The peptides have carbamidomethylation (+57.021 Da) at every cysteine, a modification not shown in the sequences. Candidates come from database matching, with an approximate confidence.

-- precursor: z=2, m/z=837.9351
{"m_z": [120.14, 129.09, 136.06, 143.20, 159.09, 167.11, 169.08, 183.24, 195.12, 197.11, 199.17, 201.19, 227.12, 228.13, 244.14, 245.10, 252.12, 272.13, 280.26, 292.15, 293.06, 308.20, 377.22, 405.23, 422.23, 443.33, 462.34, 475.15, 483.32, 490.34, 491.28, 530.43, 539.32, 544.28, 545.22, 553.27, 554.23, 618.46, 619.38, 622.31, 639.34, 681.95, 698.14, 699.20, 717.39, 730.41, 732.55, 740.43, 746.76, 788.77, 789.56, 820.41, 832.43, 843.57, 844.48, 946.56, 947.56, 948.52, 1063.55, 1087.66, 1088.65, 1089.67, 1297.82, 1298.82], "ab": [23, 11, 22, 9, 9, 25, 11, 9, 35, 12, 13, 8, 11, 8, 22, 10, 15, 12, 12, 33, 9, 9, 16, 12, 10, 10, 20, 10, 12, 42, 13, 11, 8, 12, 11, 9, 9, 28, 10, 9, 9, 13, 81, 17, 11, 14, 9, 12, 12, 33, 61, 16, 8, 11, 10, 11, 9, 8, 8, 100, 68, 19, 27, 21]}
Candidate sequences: {"IS[+79.9663]PPLPFLSLSGGGPR": "99%"}
Formula: C74H120N19O23P
Theoretical neutral mass: 1673.8542 Da
Intensity explained: 44%
Backbone bonds with an ion: 9 of 15
From protein: Cytoplasmic polyadenylation element-binding protein 1 (CPEB1, Q9BZB8)
Species: Homo sapiens
Measured neutral mass: 1673.856 Da
Order taken from the database: I1-S2, P6-F7, S9-L10, P15-R16
Fragment assignments: 120.14 [immonium F] | 183.24 [b2-H3PO4] | 272.13 [y2] | 280.26 [b3-H3PO4] | 377.22 [b4-H3PO4] | 443.33 [y5] | 475.15 [b4] | 490.34 [b5-H3PO4] | 491.28 [b5-H3PO4 iso1] | 530.43 [y6] | 698.14 [y14²⁺] | 730.41 [y8] | 788.77 [p-H3PO4²⁺] | 832.43 [b7] | 843.57 [y9] | 1087.66 [y11] | 1088.65 [y11 iso1] | 1297.82 [y13] | 1298.82 [y13 iso1]

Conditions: Sample source (organism): Homo sapiens. Sample conditions: material: fresh frozen brain tissue; clinical group: normal brain. Instrument | Orbitrap Fusion Lumos. Fragment tolerance: 0.5 m/z.